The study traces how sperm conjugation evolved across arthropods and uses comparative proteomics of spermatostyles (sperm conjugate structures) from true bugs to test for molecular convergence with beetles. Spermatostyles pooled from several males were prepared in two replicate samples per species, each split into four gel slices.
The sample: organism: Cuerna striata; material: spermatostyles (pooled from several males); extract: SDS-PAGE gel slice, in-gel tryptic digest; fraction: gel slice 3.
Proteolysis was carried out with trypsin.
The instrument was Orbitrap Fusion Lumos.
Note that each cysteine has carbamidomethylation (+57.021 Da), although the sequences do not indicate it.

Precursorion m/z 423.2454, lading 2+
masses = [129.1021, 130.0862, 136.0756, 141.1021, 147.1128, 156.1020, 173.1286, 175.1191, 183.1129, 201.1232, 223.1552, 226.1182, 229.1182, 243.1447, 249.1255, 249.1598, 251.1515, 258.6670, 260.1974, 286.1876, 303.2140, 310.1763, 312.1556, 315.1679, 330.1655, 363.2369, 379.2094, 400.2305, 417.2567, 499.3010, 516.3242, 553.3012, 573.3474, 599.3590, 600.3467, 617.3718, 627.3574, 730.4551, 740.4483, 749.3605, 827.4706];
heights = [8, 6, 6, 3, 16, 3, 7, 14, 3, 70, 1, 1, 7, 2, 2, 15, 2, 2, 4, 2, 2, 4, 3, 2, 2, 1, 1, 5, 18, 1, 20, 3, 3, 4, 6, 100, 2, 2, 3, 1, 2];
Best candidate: DITVNKR (confidence 0.99)
Theoretical neutral mass: 844.4767 Da; Precursor mass error: -0.5 ppm; Intensity explained: 73%; Bond coverage: 6 of 6; Observed mass: 844.476 Da
Assignments: 617.3718: y5, 201.1232: a2, 516.3242: y4, 417.2567: y3, 175.1191: y1, 229.1182: b2, 600.3467: y5-NH3, 400.2305: y3-NH3, 599.3590: y5-H2O, 312.1556: b3-H2O, 303.2140: y2, 730.4551: y6, 330.1655: b3, 243.1447: NK internal, 315.1679: TVN internal, 286.1876: y2-NH3, 258.6670: y4²⁺, 499.3010: y4-NH3